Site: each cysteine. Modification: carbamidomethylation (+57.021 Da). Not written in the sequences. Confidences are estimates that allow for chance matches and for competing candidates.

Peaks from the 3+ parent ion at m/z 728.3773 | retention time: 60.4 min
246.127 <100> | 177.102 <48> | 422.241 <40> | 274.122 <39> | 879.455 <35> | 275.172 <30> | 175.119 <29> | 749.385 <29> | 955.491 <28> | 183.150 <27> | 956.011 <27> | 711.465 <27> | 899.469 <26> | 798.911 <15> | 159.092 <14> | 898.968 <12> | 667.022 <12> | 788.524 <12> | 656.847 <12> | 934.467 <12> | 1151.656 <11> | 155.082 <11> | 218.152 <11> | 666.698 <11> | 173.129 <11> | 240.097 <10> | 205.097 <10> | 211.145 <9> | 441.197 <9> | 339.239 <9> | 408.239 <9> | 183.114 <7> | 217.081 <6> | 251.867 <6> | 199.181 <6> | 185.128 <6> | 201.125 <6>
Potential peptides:
1. CLIAEVWCPEVDLPGLRR, probability 90%
Modified residues: only the fixed ones | Theoretical neutral mass: 2182.1027 Da | Precursor mass error: +3.4 ppm | Intensity explained: 54% | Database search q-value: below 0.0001 | Organism: Mus musculus | Observed mass: 2182.110 Da
Labelled peaks: 155.082 int(PG) | 159.092 imm. W | 175.119 y1 | 183.150 int(LP-CO) | 185.128 int(IA) | 211.145 int(LP) | 246.127 a2 | 274.122 b2 | 441.197 int(PEVD) | 711.465 y6 | 749.385 y12^2+ | 798.911 y13^2+ | 898.968 y15^2+ | 899.469 y15^2+ iso1 | 955.491 y16^2+ | 1151.656 y10

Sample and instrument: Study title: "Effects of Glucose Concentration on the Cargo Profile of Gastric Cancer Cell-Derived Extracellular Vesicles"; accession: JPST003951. In terms of species, the sample is from Mus musculus. The study asks how glucose availability shapes the cargo of extracellular vesicles released by gastric cancer cells. GAN-KP mouse gastric cancer cells were cultured in normal glucose, high glucose or long-term high glucose (a model of chronic diabetes), and EVs from the conditioned media were profiled by proteomics and transcriptomics. The protease here was trypsin. The experiment used Q Exactive as its mass spectrometer.